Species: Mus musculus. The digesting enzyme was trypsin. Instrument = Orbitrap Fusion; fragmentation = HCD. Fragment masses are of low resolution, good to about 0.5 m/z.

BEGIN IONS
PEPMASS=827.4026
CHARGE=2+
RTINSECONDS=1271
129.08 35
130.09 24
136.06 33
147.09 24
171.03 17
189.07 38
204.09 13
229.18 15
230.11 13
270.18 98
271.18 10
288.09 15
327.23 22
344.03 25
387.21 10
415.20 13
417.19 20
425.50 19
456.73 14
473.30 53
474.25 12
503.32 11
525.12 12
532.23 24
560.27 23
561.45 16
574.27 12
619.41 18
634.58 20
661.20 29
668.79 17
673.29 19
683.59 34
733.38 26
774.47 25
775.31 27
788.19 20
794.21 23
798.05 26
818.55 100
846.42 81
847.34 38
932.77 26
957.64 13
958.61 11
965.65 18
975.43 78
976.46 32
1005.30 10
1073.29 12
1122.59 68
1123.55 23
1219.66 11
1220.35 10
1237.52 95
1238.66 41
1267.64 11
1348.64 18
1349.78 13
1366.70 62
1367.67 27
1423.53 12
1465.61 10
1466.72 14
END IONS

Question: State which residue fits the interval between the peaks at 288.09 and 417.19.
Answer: Taking the difference yields 129.10, in agreement with glutamate (E), residue mass 129.04.

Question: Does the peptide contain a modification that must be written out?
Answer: The answer is no.

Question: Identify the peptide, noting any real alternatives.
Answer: STVEDFEANTSPTKK (confidence 99%)

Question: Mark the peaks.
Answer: {"y1": 147.09, "y4": 473.30, "y5": 560.27, "y7": 775.31, "y8": 846.42, "y9": 975.43, "y10": 1122.59, "y11": 1237.52, "y11++": 619.41, "y12": 1366.70, "y13": 1465.61, "y13++": 733.38, "b2": 189.07, "b3": 288.09, "b4": 417.19, "b5": 532.23, "y1-H2O": 129.08, "y12-H2O": 1348.64, "b2-H2O": 171.03, "b3-H2O": 270.18, "b6-H2O": 661.20, "p-H2O++": 818.55, "y4 isotope": 474.25, "y8 isotope": 847.34, "y9 isotope": 976.46, "y10 isotope": 1123.55, "y11 isotope": 1238.66, "y12-H2O isotope": 1349.78, "y12 isotope": 1367.67}

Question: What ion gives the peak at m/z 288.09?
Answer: The peak at m/z 288.09 is b3: the first 3 residues (STV), charge 1+.

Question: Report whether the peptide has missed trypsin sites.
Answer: The sequence shows 1: after K14.